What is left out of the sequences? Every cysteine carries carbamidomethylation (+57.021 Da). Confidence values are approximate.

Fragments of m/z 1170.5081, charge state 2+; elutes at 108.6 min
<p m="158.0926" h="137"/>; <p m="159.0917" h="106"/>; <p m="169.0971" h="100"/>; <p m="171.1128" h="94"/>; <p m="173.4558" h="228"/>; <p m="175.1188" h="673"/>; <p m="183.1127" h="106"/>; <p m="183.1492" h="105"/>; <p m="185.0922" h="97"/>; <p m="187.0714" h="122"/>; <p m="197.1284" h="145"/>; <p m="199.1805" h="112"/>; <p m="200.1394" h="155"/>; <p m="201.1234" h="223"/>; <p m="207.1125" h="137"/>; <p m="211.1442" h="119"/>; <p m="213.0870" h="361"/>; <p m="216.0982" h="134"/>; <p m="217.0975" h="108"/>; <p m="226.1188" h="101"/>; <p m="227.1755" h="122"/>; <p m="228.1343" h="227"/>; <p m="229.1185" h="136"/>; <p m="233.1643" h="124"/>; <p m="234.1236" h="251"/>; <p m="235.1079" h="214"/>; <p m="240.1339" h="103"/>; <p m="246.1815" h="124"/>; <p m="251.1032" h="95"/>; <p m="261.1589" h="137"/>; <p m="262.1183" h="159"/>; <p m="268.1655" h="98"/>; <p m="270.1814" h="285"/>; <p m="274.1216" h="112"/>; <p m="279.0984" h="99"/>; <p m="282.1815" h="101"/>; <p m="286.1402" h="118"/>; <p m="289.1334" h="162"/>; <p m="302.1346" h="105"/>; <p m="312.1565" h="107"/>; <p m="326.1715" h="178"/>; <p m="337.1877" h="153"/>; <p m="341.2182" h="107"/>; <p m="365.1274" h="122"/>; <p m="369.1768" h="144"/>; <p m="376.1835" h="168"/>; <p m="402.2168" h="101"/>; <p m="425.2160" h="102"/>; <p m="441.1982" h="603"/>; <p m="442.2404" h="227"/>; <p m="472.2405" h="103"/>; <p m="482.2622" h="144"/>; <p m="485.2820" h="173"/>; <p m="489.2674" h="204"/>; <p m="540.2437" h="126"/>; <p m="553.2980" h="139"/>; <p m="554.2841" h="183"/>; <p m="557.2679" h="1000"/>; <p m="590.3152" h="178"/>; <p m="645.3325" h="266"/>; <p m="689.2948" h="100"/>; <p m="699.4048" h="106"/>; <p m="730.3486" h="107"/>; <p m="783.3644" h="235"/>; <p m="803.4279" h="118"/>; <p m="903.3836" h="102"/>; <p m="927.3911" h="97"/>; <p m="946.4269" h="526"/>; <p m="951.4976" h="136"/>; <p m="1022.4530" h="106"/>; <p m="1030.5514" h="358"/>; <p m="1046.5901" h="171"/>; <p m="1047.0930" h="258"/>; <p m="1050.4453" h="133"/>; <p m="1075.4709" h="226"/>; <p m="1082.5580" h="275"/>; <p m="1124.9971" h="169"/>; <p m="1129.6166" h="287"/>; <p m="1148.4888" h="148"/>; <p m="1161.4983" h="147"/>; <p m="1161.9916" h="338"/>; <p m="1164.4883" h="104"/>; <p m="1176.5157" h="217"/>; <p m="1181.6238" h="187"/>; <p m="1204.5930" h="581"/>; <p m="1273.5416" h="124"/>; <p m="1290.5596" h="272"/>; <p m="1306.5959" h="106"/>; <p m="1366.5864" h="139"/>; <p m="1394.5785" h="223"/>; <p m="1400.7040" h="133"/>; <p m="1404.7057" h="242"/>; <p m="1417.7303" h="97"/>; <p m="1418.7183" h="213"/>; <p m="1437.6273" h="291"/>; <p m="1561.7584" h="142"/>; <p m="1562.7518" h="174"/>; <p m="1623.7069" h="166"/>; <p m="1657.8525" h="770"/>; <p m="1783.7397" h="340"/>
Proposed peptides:
  LGRDDCWFNTEYGFCLMR 99%
Modified residues: only the fixed ones
Elemental formula: C102H146N28O30S3
Calculated mass: 2338.9922 Da
Error: +4.0 ppm
Intensity explained: 34%
Cleavages seen: 11 of 17
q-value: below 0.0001
Protein: Tetratricopeptide repeat protein (HMPREF0397_0477, D5RB92)
Position in protein: 419-436
Taxon: Fusobacterium nucleatum
Residues whose order the peaks leave open: L1-G2, R3-D4, G13-M17
Ions assigned: 557.2679 is b5 | 175.1188 is y1 | 946.4269 is y7 | 1783.7397 is y13 | 1161.9916 is parent-NH3(2+) | 1437.6273 is y11 | 1290.5596 is y10 | 783.3644 is y6 | 442.2404 is b4 | 1075.4709 is y8 | 1394.5785 is b11 | 1176.5157 is y9 | 1623.7069 is y12 | 289.1334 is y2-NH3 | 1161.4983 is parent-H2O(2+) | 1366.5864 is a11 | 158.0926 is y1-NH3 | 1050.4453 is b8 | 540.2437 is b5-NH3 | 1273.5416 is y10-NH3 | 365.1274 is int. GFC | 159.0917 is Imm-W | 1022.4530 is a8 | 1164.4883 is b9 | 903.3836 is b7 | 425.2160 is b4-NH3 | 402.2168 is y3-NH3 | 171.1128 is b2

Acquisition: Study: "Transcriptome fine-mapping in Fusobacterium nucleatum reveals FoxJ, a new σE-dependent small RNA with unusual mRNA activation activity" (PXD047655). The origin of the sample is Fusobacterium nucleatum subsp. nucleatum ATCC 23726. Sample details: strain: ATCC 23726; material: cells; genome: NZ_CP028109.1. The digestion used trypsin. Tandem mass spectra were obtained on Orbitrap Fusion by means of HCD fragmentation.